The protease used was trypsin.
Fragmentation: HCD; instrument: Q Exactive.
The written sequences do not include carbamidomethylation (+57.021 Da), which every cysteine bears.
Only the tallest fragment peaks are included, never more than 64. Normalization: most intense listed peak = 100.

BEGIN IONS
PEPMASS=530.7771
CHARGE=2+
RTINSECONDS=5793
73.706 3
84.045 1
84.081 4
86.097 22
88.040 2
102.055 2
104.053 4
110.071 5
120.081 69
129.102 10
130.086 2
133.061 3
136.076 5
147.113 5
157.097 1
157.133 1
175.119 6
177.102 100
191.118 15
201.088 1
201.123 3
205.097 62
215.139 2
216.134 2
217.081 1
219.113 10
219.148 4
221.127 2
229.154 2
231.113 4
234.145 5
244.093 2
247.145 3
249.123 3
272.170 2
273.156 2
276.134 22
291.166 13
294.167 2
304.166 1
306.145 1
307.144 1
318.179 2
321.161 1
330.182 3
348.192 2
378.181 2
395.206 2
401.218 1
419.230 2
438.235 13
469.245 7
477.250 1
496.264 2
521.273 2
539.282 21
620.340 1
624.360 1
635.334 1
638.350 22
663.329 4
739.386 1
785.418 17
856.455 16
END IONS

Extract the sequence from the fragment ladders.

Precursor: m/z 530.7771; charge: 2+; neutral mass: 1059.540 Da.

Starting from water plus a proton (19.018), the y series reads from the C-terminus:
y1 147.113: +128.095 = K
y2 234.145: +87.032 = S
y3 291.166: +57.021 = G
y4 438.235: +147.069 = F
y5 539.282: +101.047 = T
y6 638.350: +99.068 = V
y7 785.418: +147.068 = F
y8 856.455: +71.037 = A
Remainder from the last y ion to MH+: 204.09 = a gap that could be F + G

b ions, from the N-terminus, starting at a proton (1.007):
b2 205.097: +204.090 = a gap that could be F + G
b3 276.134: +71.037 = A

So far the sequence reads {204.090}AFVTFGSK, with masses in place of the unread parts.

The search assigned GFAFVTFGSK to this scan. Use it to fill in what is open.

204.090 = GF (calculated 204.090)
Its calculated mass is 1059.539 Da, and the precursor gives 1059.540.

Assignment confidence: almost certain
Identified fragments: y1 = 147.11; y2 = 234.15; y3 = 291.17; y4 = 438.24; y5 = 539.28; y6 = 638.35; y7 = 785.42; y8 = 856.46; b2 = 205.10; b3 = 276.13; y1-H2O = 129.10; y1-NH3 = 130.09; y2-H2O = 216.13; y3-H2O = 273.16; y5-H2O = 521.27; y6-H2O = 620.34; a2 = 177.10; FA-CO internal = 191.12; VT internal = 201.12; FA internal = 219.11; FV-CO internal = 219.15; TF-CO internal = 221.13; TF-H2O internal = 231.11; FV internal = 247.15; TF internal = 249.12; TFG internal = 306.15; AFV internal = 318.18; FVT-H2O internal = 330.18; FVT internal = 348.19; AFVT internal = 419.23; imm. K-NH3 = 84.08; imm. F = 120.08